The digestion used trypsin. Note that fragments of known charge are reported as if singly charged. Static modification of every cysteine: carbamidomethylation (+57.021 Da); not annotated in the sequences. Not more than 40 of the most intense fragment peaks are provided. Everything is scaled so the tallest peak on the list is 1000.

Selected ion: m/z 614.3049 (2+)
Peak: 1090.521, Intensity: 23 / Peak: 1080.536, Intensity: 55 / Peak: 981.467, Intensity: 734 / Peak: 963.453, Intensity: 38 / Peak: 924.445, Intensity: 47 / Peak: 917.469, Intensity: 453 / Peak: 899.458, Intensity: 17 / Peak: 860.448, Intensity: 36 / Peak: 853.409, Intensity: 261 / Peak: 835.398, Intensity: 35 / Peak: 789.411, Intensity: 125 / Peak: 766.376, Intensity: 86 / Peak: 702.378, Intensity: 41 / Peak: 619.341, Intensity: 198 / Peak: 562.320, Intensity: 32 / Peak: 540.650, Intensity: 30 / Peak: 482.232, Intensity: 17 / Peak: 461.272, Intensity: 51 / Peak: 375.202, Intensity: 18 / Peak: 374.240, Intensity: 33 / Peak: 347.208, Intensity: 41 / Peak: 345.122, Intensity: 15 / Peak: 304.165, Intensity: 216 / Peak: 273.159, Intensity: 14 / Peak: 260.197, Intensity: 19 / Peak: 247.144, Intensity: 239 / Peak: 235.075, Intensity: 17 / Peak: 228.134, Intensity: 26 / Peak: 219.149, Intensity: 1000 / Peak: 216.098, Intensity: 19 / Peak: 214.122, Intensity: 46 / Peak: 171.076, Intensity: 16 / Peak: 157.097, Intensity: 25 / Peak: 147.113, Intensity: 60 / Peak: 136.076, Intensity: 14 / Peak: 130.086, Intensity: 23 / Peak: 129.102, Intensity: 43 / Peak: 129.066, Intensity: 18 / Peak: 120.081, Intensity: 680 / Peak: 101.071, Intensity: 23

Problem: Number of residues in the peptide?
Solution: It has 12 residues.

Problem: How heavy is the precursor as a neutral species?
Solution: Computed: 1226.595 Da. Method: (m/z − 1.00728) × 2.

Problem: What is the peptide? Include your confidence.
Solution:
* FVGASM(+15.99)GTSNLK | high

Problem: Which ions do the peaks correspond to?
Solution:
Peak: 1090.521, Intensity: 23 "unknown" / Peak: 1080.536, Intensity: 55 "y11" / Peak: 981.467, Intensity: 734 "y10" / Peak: 963.453, Intensity: 38 "y10-H2O" / Peak: 924.445, Intensity: 47 "y9" / Peak: 917.469, Intensity: 453 "y10-CH4SO" / Peak: 899.458, Intensity: 17 "unknown" / Peak: 860.448, Intensity: 36 "y9-CH4SO" / Peak: 853.409, Intensity: 261 "y8" / Peak: 835.398, Intensity: 35 "y8-H2O" / Peak: 789.411, Intensity: 125 "y8-CH4SO" / Peak: 766.376, Intensity: 86 "y7" / Peak: 702.378, Intensity: 41 "y7-CH4SO" / Peak: 619.341, Intensity: 198 "y6" / Peak: 562.320, Intensity: 32 "y5" / Peak: 540.650, Intensity: 30 "unknown" / Peak: 482.232, Intensity: 17 "y10-H2O++" / Peak: 461.272, Intensity: 51 "y4" / Peak: 375.202, Intensity: 18 "b4" / Peak: 374.240, Intensity: 33 "y3" / Peak: 347.208, Intensity: 41 "a4" / Peak: 345.122, Intensity: 15 "unknown" / Peak: 304.165, Intensity: 216 "b3" / Peak: 273.159, Intensity: 14 "unknown" / Peak: 260.197, Intensity: 19 "y2" / Peak: 247.144, Intensity: 239 "b2" / Peak: 235.075, Intensity: 17 "internal SM(+15.99)" / Peak: 228.134, Intensity: 26 "internal NL" / Peak: 219.149, Intensity: 1000 "a2" / Peak: 216.098, Intensity: 19 "internal GAS" / Peak: 214.122, Intensity: 46 "unknown" / Peak: 171.076, Intensity: 16 "unknown" / Peak: 157.097, Intensity: 25 "internal VG" / Peak: 147.113, Intensity: 60 "y1" / Peak: 136.076, Intensity: 14 "unknown" / Peak: 130.086, Intensity: 23 "y1-NH3" / Peak: 129.102, Intensity: 43 "y1-H2O" / Peak: 129.066, Intensity: 18 "internal GA" / Peak: 120.081, Intensity: 680 "F immonium" / Peak: 101.071, Intensity: 23 "internal GA-CO"

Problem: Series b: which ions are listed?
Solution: b2, b3 and b4.

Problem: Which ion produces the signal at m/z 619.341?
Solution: Ion y6 is the peak at m/z 619.341: the last 6 residues (GTSNLK), charge 1+.